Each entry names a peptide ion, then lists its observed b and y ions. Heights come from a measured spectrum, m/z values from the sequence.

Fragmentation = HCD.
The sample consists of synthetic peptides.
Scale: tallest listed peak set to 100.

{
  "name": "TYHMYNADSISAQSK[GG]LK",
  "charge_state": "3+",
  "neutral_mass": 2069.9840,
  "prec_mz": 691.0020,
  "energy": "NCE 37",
  "peakList": {"1083.420": [21, "b(9)"], "996.388": [26, "b(8)"], "988.579": [6, "y(8)"], "881.361": [23, "b(7)"], "875.495": [100, "y(7)"], "810.324": [25, "b(6)"], "788.462": [38, "y(6)"], "717.425": [25, "y(5)"], "696.281": [24, "b(5)"], "589.367": [50, "y(4)"], "533.218": [40, "b(4)"], "502.335": [26, "y(3)"], "498.698": [6, "b(8)++"], "402.177": [77, "b(3)"], "267.112": [6, "b(4)++"], "260.197": [19, "y(2)"], "147.113": [23, "y(1)"]}
}

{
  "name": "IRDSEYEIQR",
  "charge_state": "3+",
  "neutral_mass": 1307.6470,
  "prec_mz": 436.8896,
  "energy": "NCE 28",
  "peakList": {"893.400": [20, "b(7)"], "764.357": [30, "b(6)"], "708.367": [18, "y(5)"], "601.294": [100, "b(5)"], "598.289": [2, "y(9)++"], "545.304": [66, "y(4)"], "472.251": [16, "b(4)"], "416.262": [80, "y(3)"], "385.219": [5, "b(3)"], "382.682": [1, "b(6)++"], "354.687": [5, "y(5)++"], "303.178": [38, "y(2)"], "301.151": [6, "b(5)++"], "270.192": [3, "b(2)"], "236.629": [2, "b(4)++"], "208.634": [6, "y(3)++"], "175.119": [17, "y(1)"]}
}

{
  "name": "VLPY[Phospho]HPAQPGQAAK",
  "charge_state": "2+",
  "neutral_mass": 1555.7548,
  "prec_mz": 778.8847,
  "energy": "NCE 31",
  "peakList": {"1344.610": [9, "y(12)"], "1339.620": [1, "b(12)"], "1004.527": [8, "y(10)"], "986.450": [7, "b(8)"], "867.468": [35, "y(9)"], "770.416": [4, "y(8)"], "729.350": [8, "y(13)++"], "699.378": [2, "y(7)"], "690.301": [6, "b(5)"], "672.808": [100, "y(12)++"], "571.320": [22, "y(6)"], "502.767": [5, "y(10)++"], "289.187": [2, "y(3)"], "218.150": [2, "y(2)"], "213.160": [2, "b(2)"], "147.113": [4, "y(1)"]}
}

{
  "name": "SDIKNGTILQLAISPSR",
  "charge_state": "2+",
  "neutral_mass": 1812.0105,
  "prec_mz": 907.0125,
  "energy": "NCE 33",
  "peakList": {"1369.780": [100, "y(13)"], "1255.737": [72, "y(12)"], "1198.715": [26, "y(11)"], "1097.668": [45, "y(10)"], "984.584": [66, "y(9)"], "871.500": [38, "y(8)"], "829.441": [11, "b(8)"], "805.983": [29, "y(15)++"], "749.441": [46, "y(14)++"], "743.441": [34, "y(7)"], "630.357": [35, "y(6)"], "559.320": [23, "y(5)"], "558.288": [23, "b(5)"], "446.236": [62, "y(4)"], "359.204": [25, "y(3)"], "316.150": [6, "b(3)"], "203.066": [11, "b(2)"], "175.119": [15, "y(1)"]}
}

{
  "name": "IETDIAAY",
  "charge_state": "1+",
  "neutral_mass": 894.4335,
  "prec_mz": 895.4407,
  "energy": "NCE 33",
  "peakList": {"714.367": [3, "b(7)"], "643.330": [8, "b(6)"], "572.293": [10, "b(5)"], "459.209": [95, "b(4)"], "344.182": [18, "b(3)"], "324.155": [2, "y(3)"], "253.118": [10, "y(2)"], "243.134": [100, "b(2)"], "182.081": [10, "y(1)"]}
}

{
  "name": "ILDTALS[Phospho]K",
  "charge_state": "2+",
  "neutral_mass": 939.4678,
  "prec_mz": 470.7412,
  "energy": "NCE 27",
  "peakList": {"827.391": [46, "y(7)"], "714.307": [100, "y(6)"], "599.280": [19, "y(5)"], "514.287": [2, "b(5)"], "498.232": [6, "y(4)"], "427.195": [2, "y(3)"], "414.199": [1, "y(7)++"], "342.202": [13, "b(3)"], "314.111": [7, "y(2)"], "227.175": [70, "b(2)"], "147.113": [4, "y(1)"]}
}

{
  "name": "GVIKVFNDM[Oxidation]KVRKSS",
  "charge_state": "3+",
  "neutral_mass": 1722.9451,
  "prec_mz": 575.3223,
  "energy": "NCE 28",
  "peakList": {"873.483": [25, "b(8)"], "784.435": [38, "y(13)++"], "727.893": [88, "y(12)++"], "663.845": [100, "y(11)++"], "614.311": [38, "y(10)++"], "497.345": [12, "b(5)"], "426.242": [75, "y(7)++"], "157.097": [12, "b(2)"]}
}

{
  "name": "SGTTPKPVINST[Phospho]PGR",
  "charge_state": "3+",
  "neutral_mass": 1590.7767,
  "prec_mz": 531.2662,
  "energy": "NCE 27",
  "peakList": {"1020.487": [26, "y(9)"], "995.552": [8, "b(10)"], "881.509": [29, "b(9)"], "824.366": [11, "y(7)"], "768.425": [100, "b(8)"], "724.369": [11, "y(13)++"], "711.282": [81, "y(6)"], "673.845": [36, "y(12)++"], "623.321": [84, "y(11)++"], "597.239": [38, "y(5)"], "574.795": [10, "y(10)++"], "510.747": [13, "y(9)++"], "444.209": [6, "b(5)"], "356.145": [16, "y(6)++"], "347.156": [12, "b(4)"], "329.193": [91, "y(3)"], "246.108": [13, "b(3)"], "175.119": [10, "y(1)"], "145.061": [13, "b(2)"]}
}

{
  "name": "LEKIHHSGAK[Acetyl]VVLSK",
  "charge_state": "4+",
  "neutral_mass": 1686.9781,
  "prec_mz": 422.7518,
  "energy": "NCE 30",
  "peakList": {"1143.627": [3, "b(10)"], "973.521": [8, "b(9)"], "902.484": [5, "b(8)"], "845.463": [1, "b(7)"], "758.431": [7, "b(6)"], "671.385": [1, "b(12)++"], "621.851": [20, "b(11)++"], "621.372": [9, "b(5)"], "572.317": [83, "b(10)++"], "545.366": [24, "y(5)"], "487.264": [35, "b(9)++"], "484.313": [8, "b(4)"], "451.746": [12, "b(8)++"], "446.297": [72, "y(4)"], "423.235": [7, "b(7)++"], "381.880": [6, "b(10)+++"], "371.229": [4, "b(3)"], "347.229": [88, "y(3)"], "273.186": [1, "y(5)++"], "243.134": [15, "b(2)"], "234.145": [100, "y(2)"], "223.652": [7, "y(4)++"], "174.118": [2, "y(3)++"], "147.113": [36, "y(1)"]}
}

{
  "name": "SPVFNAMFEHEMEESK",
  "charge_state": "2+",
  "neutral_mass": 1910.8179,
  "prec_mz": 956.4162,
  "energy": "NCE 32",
  "peakList": {"1727.740": [8, "y(14)"], "1678.688": [7, "b(14)"], "1628.672": [51, "y(13)"], "1549.645": [7, "b(13)"], "1481.604": [53, "y(12)"], "1367.561": [49, "y(11)"], "1296.524": [59, "y(10)"], "1289.562": [15, "b(11)"], "1165.483": [63, "y(9)"], "1160.519": [11, "b(10)"], "1018.415": [29, "y(8)"], "912.900": [11, "y(15)++"], "889.372": [60, "y(7)"], "864.374": [6, "y(14)++"], "814.840": [33, "y(13)++"], "775.326": [9, "b(13)++"], "752.313": [21, "y(6)"], "741.305": [8, "y(12)++"], "645.285": [7, "b(11)++"], "623.271": [34, "y(5)"], "616.309": [25, "b(6)"], "545.272": [13, "b(5)"], "492.230": [13, "y(4)"], "431.229": [28, "b(4)"], "363.187": [20, "y(3)"], "284.160": [100, "b(3)"], "234.145": [34, "y(2)"], "185.092": [77, "b(2)"], "147.113": [13, "y(1)"]}
}

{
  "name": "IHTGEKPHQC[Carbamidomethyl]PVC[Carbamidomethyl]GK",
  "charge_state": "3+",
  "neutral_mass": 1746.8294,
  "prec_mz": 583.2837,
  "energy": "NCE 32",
  "peakList": {"1082.487": [24, "y(9)"], "985.434": [5, "y(8)"], "848.375": [8, "y(7)"], "817.880": [5, "y(14)++"], "749.350": [100, "y(13)++"], "720.317": [13, "y(6)"], "698.827": [36, "y(12)++"], "670.316": [4, "y(11)++"], "666.357": [4, "b(6)"], "605.795": [8, "y(10)++"], "560.286": [23, "y(5)"], "541.747": [11, "y(9)++"], "364.165": [26, "y(3)"], "352.198": [12, "b(3)"], "251.150": [98, "b(2)"], "204.134": [21, "y(2)"], "147.113": [10, "y(1)"]}
}

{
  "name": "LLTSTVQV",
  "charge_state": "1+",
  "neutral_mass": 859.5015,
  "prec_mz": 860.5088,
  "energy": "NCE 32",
  "peakList": {"743.430": [7, "b(7)"], "634.341": [4, "y(6)"], "615.371": [17, "b(6)"], "533.293": [4, "y(5)"], "516.303": [26, "b(5)"], "446.261": [4, "y(4)"], "415.255": [12, "b(4)"], "345.213": [24, "y(3)"], "328.223": [91, "b(3)"], "246.145": [80, "y(2)"], "227.175": [100, "b(2)"]}
}

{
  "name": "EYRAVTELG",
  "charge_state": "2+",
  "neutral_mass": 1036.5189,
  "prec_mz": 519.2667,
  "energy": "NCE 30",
  "peakList": {"849.410": [100, "b(7)"], "745.420": [2, "y(7)"], "720.367": [12, "b(6)"], "619.320": [10, "b(5)"], "520.251": [2, "b(4)"], "449.214": [2, "b(3)"], "425.209": [4, "b(7)++"], "189.123": [29, "y(2)"]}
}

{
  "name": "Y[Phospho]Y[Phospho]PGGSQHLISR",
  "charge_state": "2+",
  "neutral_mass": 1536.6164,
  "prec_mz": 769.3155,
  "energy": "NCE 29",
  "peakList": {"1276.480": [4, "b(10)"], "1163.396": [2, "b(9)"], "1051.564": [29, "y(10)"], "1050.312": [3, "b(8)"], "954.512": [4, "y(9)"], "897.490": [5, "y(8)"], "840.469": [3, "y(7)"], "753.437": [1, "y(6)"], "647.801": [8, "y(11)++"], "625.378": [6, "y(5)"], "526.286": [100, "y(10)++"], "488.319": [5, "y(4)"], "487.067": [13, "b(2)"], "477.759": [3, "y(9)++"], "375.235": [7, "y(3)"], "262.151": [8, "y(2)"], "175.119": [3, "y(1)"]}
}